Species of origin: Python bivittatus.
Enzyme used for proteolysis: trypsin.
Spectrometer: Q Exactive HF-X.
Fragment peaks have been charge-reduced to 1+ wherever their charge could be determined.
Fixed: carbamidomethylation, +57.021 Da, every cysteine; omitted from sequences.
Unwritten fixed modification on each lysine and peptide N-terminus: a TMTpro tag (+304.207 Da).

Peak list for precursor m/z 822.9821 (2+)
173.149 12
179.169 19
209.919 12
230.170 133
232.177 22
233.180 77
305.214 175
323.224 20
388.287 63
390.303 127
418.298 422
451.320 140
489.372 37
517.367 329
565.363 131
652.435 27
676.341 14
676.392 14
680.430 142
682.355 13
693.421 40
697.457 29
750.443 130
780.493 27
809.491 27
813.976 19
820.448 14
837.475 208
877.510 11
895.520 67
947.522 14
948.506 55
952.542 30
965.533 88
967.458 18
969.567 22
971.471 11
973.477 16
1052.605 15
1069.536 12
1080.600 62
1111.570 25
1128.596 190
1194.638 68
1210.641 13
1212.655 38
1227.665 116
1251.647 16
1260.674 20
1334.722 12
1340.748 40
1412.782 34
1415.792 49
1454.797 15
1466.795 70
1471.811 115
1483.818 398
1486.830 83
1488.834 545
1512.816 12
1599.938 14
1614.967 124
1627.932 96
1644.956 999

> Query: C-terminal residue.
Lysine [K].

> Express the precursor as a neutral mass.
It is 1643.950 Da, since (m/z − 1.00728) × 2 gives that value.

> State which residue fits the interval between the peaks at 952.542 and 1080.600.
Gap: 128.058 | Match: glutamine (Q) | Residue mass: 128.059

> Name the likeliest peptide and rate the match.
LVYQSGQNK (0.99)

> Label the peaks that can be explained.
451.320 -> y1 +K, 565.363 -> y2 +N, 693.421 -> y3 +Q, 750.443 -> y4 +G, 837.475 -> y5 +S, 965.533 -> y6 +Q, 1128.596 -> y7 +Y, 1227.665 -> y8 +V, 418.298 -> b1 +L, 517.367 -> b2 +V, 680.430 -> b3 +Y, 895.520 -> b5 +QS, 952.542 -> b6 +G, 1080.600 -> b7 +Q, 1194.638 -> b8 +N, 676.392 -> y3-NH3, 820.448 -> y5-NH3, 947.522 -> y6-H2O, 948.506 -> y6-NH3, 1111.570 -> y7-NH3, 1210.641 -> y8-NH3, 877.510 -> b5-H2O, 390.303 -> a1, 489.372 -> a2, 652.435 -> a3, 1052.605 -> a7, 813.976 -> parent-H2O++, 1644.956 -> parent, 305.214 -> tag ion

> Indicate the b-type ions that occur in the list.
b1, b2, b3, b5, b6, b7 and b8.

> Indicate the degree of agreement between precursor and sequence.
m/z (calc) = 822.9819; error = +0.3 ppm.